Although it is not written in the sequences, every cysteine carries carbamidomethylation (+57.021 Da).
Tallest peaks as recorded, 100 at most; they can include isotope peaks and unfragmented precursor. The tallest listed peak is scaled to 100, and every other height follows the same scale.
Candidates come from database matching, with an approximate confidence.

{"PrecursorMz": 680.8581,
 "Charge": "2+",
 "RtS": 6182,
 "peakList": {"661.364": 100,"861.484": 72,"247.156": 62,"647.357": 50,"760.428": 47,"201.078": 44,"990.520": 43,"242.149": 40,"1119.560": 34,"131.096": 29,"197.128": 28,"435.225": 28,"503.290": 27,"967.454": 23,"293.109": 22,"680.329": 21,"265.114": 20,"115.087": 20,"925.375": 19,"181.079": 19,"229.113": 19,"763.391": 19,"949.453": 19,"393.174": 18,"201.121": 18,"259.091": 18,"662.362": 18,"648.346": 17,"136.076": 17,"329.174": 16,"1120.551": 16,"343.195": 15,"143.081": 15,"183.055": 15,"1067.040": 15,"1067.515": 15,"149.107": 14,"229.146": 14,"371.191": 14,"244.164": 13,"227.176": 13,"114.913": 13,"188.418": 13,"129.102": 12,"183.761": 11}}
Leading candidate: AAVEETVSATLNR 99%
Mods: none
Precursor mass error: +1.6 ppm
Neutral mass: 1359.702 Da
Interpreted peaks: 115.09: a2 | 143.08: b2 | 242.15: b3 | 343.20: a4 | 371.19: b4 | 503.29: y4 | 661.36: y6 | 662.36: y6+i | 760.43: y7 | 861.48: y8 | 990.52: y9 | 1119.56: y10

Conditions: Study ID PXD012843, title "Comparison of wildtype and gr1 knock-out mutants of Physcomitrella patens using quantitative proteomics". Taxon: Physcomitrium patens. Recorded for this sample: material: protonema; treatment: high light; time: 1 h; mixed genotypes: wild type background (plastid roGFP2 sensor line) and gr1 knockout. Enzyme: trypsin. Run on Q Exactive, fragmented with HCD.